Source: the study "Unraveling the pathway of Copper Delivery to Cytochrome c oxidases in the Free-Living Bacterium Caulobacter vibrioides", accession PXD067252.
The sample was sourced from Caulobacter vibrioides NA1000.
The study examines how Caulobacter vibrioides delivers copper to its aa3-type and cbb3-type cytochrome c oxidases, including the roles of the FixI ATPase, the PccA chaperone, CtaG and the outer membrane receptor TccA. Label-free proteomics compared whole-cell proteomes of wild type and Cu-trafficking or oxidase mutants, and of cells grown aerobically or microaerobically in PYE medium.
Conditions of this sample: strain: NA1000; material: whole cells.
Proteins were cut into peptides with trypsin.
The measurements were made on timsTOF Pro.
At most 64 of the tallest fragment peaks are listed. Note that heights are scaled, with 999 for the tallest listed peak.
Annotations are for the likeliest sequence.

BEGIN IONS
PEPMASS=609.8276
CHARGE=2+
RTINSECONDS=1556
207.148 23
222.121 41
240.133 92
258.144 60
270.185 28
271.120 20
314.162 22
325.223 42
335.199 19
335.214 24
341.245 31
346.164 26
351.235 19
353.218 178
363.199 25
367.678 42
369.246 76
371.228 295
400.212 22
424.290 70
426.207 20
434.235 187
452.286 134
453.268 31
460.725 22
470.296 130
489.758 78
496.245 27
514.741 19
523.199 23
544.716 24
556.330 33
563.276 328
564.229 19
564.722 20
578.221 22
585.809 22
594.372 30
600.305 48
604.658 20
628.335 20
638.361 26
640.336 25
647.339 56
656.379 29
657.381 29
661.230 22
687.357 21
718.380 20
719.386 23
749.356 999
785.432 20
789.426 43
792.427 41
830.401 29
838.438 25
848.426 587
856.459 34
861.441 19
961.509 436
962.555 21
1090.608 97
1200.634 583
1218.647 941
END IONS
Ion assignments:
363.199,y3 +STR
434.235,y4 +A
563.276,y5 +E
749.356,y6 +W
848.426,y7 +V
961.509,y8 +L
258.144,b2 +EK
371.228,b3 +L
470.296,b4 +V
656.379,b5 +W
856.459,b7 +EA
240.133,b2-H2O
353.218,b3-H2O
452.286,b4-H2O
453.268,b4-NH3
638.361,b5-H2O
838.438,b7-H2O
1218.647,parent
Match: EKLVWEASTR 99%
PTMs: none
Cleavages seen: 6 of 9
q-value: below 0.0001
Source protein: Ribose-5-phosphate isomerase A (rpiA, B8GYT0)
Species: Caulobacter vibrioides
Observed mass: 1217.641 Da
Order taken from the database: E1-K2, S8-R10